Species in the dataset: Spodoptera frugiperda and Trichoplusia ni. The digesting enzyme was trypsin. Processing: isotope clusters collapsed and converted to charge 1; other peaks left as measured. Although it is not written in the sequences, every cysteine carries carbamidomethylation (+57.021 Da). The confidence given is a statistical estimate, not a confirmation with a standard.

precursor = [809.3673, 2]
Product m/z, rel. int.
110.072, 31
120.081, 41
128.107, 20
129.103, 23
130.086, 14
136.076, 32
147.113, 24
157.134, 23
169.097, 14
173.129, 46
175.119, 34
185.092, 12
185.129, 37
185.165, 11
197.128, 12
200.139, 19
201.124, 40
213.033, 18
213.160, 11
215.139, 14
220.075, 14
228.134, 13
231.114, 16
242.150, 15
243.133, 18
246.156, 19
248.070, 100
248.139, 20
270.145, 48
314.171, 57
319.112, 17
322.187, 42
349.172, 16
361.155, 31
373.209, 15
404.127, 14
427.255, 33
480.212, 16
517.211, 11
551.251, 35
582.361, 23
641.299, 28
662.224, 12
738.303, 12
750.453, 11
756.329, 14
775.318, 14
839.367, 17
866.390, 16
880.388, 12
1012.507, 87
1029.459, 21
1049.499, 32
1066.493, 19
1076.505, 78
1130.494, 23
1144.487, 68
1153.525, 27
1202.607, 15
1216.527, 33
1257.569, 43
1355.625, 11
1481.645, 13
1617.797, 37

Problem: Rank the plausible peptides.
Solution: SCILDYDTVAMSDK (good, 90%)

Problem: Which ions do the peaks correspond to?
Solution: 147.113 = y(1), 349.172 = y(3), 480.212 = y(4), 551.251 = y(5), 866.390 = y(8), 1029.459 = y(9), 1144.487 = y(10), 1257.569 = y(11), 248.070 = b(2), 361.155 = b(3), 129.103 = y(1)-H2O, 130.086 = y(1)-NH3, 220.075 = a(2), 136.076 = immonium Y